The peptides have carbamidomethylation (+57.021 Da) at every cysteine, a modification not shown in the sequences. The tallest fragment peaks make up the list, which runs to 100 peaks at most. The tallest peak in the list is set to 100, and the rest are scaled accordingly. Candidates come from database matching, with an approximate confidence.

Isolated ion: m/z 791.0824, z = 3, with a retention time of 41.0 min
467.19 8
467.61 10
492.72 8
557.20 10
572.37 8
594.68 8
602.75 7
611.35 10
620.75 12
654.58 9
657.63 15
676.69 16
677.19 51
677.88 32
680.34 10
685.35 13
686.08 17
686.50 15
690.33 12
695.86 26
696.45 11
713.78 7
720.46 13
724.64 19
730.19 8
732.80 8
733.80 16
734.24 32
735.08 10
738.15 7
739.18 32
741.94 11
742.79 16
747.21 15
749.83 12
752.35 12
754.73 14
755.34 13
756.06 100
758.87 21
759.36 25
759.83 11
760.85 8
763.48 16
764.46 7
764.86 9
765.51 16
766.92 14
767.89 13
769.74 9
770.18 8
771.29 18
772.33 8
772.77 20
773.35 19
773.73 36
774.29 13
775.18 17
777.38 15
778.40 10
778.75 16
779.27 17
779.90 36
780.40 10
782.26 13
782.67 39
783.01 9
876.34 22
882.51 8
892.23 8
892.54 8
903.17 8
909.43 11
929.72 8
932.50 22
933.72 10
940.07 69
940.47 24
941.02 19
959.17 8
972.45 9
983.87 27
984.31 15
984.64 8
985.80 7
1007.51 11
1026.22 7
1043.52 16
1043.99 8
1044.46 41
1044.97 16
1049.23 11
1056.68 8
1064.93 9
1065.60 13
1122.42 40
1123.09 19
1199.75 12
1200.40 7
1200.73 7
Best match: KNYSPPSIDAVGPIPTKESGASR
Reliability: high
Modified residues: none
Molecular formula: C103H167N29O35
Calculated monoisotopic mass: 2370.2179 Da
Explained intensity: 14%
Bonds covered: 6 of 22
Measured neutral mass: 2370.225 Da
Order taken from the database: N2-S4, P5-D9, A10-V11, G12-I14, P15-T16, K17-R23
Ions assigned:
685.35 y14^2+
720.46 b14^2+
734.24 y7
735.08 y7 13C
882.51 y18-H2O^2+
932.50 y9
940.07 y19^2+
1122.42 y22^2+
1199.75 y12

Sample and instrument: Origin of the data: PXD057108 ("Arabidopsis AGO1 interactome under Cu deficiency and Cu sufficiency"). Sample source (organism): Arabidopsis thaliana. The digest was prepared with trypsin. Precursors were fragmented using CID; instrument: Orbitrap Fusion. Fragments were measured at unit resolution, so match them within 0.5 m/z.